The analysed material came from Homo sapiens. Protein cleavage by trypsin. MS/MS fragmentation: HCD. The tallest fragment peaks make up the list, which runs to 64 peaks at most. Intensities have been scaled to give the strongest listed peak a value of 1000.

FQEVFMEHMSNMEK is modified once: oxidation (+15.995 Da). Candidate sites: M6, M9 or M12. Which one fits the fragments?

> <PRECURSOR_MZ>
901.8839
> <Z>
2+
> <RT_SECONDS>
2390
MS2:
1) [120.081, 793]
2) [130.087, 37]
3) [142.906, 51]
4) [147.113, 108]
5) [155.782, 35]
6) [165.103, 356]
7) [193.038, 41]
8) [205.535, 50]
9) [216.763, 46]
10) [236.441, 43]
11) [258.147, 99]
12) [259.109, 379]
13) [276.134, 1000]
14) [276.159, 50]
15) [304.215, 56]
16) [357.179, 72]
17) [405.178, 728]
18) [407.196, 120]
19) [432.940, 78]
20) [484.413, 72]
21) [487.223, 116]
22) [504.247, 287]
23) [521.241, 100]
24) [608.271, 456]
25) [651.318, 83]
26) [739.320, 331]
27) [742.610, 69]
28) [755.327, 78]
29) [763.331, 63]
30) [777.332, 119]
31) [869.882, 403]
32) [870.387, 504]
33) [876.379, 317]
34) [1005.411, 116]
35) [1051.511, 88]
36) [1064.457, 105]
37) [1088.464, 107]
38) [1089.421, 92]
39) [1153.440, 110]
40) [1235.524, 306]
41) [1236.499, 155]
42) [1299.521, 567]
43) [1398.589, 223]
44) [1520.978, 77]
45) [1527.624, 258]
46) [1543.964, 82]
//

On the basis of y(6) at 739.320, y(7) at 876.379 and y(8) at 1005.411, the site that fits is M6, not M9. Putting the modification on M6 matches y(5) at 608.271, y(6) at 739.320 and y(7) at 876.379; putting it on M12 does not. M6 carries the modification: FQEVFM[Oxidation]EHMSNMEK.

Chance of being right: 0.99
Peak annotations: y(1) = 147.113, y(2) = 276.159, y(3) = 407.196, y(4) = 521.241, y(5) = 608.271, y(6) = 739.320, y(7) = 876.379, y(8) = 1005.411, y(10) = 1299.521, y(11) = 1398.589, b(2) = 276.134, b(3) = 405.178, b(4) = 504.247, b(5) = 651.318, b(8) = 1064.457, b(12) = 1527.624, y(1)-NH3 = 130.087, y(2)-H2O = 258.147, y(10)-CH4SO = 1235.524, y(12)-H2O^2+ = 755.327, b(2)-NH3 = 259.109, b(4)-NH3 = 487.223, prec-CH4SO^2+ = 869.882, int(QEV) = 357.179, imm F = 120.081, prec-CH4SO^2+ isotope = 870.387